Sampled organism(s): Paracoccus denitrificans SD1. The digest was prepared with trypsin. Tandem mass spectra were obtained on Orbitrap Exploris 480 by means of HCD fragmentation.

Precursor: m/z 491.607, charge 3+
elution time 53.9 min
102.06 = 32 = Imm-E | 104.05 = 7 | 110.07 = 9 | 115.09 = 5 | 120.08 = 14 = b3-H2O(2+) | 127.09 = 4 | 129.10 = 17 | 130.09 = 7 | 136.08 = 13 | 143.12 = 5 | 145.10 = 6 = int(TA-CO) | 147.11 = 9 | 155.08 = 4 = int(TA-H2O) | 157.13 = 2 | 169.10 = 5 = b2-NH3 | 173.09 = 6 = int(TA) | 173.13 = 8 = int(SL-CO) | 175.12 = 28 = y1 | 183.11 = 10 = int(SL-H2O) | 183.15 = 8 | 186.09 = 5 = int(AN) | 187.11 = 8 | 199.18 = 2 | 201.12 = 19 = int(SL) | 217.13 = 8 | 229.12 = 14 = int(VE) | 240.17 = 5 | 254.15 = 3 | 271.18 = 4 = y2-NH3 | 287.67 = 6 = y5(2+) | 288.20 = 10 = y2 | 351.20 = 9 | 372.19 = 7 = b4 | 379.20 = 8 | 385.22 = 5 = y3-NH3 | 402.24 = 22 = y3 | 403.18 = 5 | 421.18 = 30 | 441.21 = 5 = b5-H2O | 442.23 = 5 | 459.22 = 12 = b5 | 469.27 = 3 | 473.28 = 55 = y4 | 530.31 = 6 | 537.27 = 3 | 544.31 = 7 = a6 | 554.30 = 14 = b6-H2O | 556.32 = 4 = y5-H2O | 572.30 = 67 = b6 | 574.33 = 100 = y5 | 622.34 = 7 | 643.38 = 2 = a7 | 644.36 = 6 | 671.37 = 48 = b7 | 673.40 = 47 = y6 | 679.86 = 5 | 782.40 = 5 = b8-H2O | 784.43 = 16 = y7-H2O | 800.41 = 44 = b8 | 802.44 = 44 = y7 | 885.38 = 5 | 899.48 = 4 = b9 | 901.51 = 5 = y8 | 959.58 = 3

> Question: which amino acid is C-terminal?
That is arginine (R).

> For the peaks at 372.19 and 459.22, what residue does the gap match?
The peaks are 87.03 apart, matching serine (S) with residue mass 87.03.

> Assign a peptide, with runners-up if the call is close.
KGADSLVEVTANLR
Estimated probability: 99%